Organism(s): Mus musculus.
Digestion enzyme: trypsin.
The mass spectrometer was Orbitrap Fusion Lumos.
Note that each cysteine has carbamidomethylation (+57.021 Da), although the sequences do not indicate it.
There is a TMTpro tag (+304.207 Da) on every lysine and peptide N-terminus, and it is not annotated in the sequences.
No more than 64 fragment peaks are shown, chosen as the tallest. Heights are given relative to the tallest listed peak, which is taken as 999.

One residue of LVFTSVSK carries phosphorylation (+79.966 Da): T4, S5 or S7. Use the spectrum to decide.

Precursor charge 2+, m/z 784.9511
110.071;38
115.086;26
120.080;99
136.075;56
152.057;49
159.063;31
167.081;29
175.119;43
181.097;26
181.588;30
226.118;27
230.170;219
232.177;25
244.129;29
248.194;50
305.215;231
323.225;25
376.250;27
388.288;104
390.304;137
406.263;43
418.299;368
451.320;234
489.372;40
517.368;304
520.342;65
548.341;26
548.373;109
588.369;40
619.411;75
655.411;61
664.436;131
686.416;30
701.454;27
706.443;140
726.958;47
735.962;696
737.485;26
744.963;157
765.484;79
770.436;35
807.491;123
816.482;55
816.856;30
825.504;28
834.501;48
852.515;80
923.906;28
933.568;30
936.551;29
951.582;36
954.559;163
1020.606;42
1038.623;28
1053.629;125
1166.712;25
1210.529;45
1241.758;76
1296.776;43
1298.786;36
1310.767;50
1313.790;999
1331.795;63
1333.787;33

The site that agrees with b5 at 852.515 and b6 at 951.582 is S7 and not S5. S7 accounts for b4 at 765.484, b5 at 852.515 and b6 at 951.582, which T4 cannot do. S7 is the modified position, so the peptide reads LVFTSVS(ph)K.

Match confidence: 99%
Explained peaks: 735.962 precursor-H3PO4(2+); 418.299 b1; 517.368 b2; 451.320 y1; 305.215 cleaved tag; 954.559 y6-H3PO4; 706.443 y4-H3PO4; 390.304 a1; 664.436 b3; 1053.629 y7-H3PO4; 807.491 y5-H3PO4; 120.080 imm F; 852.515 b5; 765.484 b4; 619.411 y3-H3PO4; 520.342 y2-H3PO4; 834.501 b5-H2O; 1020.606 b7-H3PO4; 489.372 a2; 951.582 b6; 933.568 b6-H2O; 737.485 a4